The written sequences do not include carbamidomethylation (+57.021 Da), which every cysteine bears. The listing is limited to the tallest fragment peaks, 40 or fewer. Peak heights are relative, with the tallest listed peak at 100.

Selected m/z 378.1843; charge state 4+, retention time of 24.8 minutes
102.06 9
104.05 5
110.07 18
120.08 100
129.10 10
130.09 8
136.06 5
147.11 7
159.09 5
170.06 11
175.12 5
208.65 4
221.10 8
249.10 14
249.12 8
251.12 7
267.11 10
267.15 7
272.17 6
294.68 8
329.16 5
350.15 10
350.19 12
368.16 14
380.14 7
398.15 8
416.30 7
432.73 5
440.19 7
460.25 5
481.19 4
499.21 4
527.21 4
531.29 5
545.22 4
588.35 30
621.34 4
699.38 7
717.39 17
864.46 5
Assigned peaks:
147.11: y1
416.30: y3
208.65: y3++
588.35: y5
294.68: y5++
717.39: y6
864.46: y7
432.73: y7++
368.16: b3
129.10: y1-H2O
130.09: y1-NH3
699.38: y6-H2O
350.19: y6-H2O++
350.15: b3-H2O
481.19: b4-H2O
249.10: int EH-H2O
267.11: int EH
329.16: int GDR
380.14: int EHM-H2O
398.15: int EHM
545.22: int EHMF
102.06: imm. E
104.05: imm. M
110.07: imm. H
120.08: imm. F
Rank 1: TEHMFFEGDRIK
How sure: firm, 99%
Modifications: none; Calculated mass: 1508.7082 Da; Precursor mass error: -0.1 ppm; Share of listed intensity explained: 79%; Bonds covered: 6 of 11; Residues the ladder does not order: T1-H3, M4-F5, G8-D9, R10-I11

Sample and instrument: Digestion: trypsin. MS instrument: Orbitrap Fusion Lumos | fragmentation: HCD.